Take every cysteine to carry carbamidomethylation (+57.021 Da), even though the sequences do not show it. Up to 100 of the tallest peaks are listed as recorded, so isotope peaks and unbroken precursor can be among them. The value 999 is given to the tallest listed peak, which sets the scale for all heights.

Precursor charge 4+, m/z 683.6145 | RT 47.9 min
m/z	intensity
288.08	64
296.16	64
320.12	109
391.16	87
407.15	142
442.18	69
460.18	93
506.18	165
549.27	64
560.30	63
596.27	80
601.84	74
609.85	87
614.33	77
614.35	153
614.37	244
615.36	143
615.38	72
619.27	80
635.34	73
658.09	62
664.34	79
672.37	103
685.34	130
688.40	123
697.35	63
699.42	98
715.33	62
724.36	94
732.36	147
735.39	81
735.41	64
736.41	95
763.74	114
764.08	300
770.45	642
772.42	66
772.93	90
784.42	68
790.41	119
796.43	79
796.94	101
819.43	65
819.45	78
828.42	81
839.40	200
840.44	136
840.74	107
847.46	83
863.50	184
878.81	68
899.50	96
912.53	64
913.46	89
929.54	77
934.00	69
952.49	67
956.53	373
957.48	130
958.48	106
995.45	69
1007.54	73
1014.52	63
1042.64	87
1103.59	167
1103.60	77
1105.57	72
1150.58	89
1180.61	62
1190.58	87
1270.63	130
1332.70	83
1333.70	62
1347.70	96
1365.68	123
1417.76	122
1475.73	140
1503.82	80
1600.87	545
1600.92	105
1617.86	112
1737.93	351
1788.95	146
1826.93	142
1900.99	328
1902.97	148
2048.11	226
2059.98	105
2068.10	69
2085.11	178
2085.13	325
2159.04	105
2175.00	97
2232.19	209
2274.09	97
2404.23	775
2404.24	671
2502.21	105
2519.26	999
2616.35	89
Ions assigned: [(735.41, "y6"), (863.50, "y7 +K"), (609.85, "y10^2+ +QNL"), (772.42, "y13^2+ +PIN[+0.9840]"), (1600.87, "y14 +G"), (1737.93, "y15 +H"), (1900.99, "y16 +Y"), (1007.54, "y17^2+ +I"), (2085.11, "y18 +A"), (2232.19, "y19 +F"), (763.74, "y20^3+ +G"), (2068.10, "y18-NH3"), (736.41, "y6 M+1"), (764.08, "y20^3+ M+1")]
Possible sequences:
  VIDNGFAIYHGPIN[+0.9840]QNLKFENVVK at M+1, 55%
  VIDN[+0.9840]GFAIYHGPIN[+0.9840]QNLKFENVVK, 25%
  none of these, 20%
Either deamidation, or the instrument picked a heavier isotope.
Precursor neutral mass: 2730.429 Da (M+1 peak)

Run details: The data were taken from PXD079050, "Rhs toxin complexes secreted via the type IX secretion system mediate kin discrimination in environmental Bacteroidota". This sample is of Chryseobacterium nematophagum origin. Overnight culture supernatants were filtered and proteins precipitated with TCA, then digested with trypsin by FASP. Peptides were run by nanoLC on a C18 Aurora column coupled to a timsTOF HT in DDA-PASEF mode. Recorded for this sample: material: culture supernatant (secreted proteins); genotype: wild type; time: overnight culture; extract: TCA precipitation. The sample was digested using trypsin. What were the spectra measured on? timsTOF HT.